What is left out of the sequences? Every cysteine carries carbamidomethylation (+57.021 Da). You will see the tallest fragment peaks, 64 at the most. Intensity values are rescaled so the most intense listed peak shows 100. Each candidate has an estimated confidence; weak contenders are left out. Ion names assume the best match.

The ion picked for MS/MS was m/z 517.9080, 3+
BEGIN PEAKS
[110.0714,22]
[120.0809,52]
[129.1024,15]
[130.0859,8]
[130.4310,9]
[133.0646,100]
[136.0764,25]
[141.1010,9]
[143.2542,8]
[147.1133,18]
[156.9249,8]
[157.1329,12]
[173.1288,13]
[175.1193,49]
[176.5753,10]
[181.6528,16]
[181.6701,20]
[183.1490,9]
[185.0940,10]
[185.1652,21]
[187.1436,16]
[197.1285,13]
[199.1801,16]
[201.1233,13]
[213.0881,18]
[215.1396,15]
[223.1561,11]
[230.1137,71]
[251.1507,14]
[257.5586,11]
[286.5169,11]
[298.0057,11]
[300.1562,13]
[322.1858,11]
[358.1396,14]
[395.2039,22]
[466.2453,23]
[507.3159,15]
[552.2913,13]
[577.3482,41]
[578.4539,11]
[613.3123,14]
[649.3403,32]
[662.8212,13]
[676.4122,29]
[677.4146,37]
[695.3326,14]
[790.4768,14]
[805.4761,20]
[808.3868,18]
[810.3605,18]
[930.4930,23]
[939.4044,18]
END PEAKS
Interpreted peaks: y1 +R 175.12, y3 +GY 395.20, y4 +A 466.25, y5 +F 613.31, b2 +HL 251.15, b6 695.33, b7 +D 810.36, b8 +E 939.40, a2 223.16, imm H 110.07, imm F 120.08, imm Y 136.08
Peptide: HLDLTDDEFAGYR
ID confidence: very strong
Formula: C68H98N18O24
Monoisotopic mass: 1550.7001 Da
Mass error: +1.3 ppm
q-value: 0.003
From protein: Possible dioxygenase (Rv3161c, O53311)
Protein positions: 173-185
Taxon: Mycobacterium tuberculosis
Neutral mass: 1550.702 Da
Specificity: one end was not made by the enzyme

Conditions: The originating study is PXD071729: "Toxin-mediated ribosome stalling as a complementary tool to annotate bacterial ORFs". Source organism: Mycobacterium tuberculosis H37Rv. Peptides were produced with trypsin as the protease. The experiment used Orbitrap Eclipse as its mass spectrometer.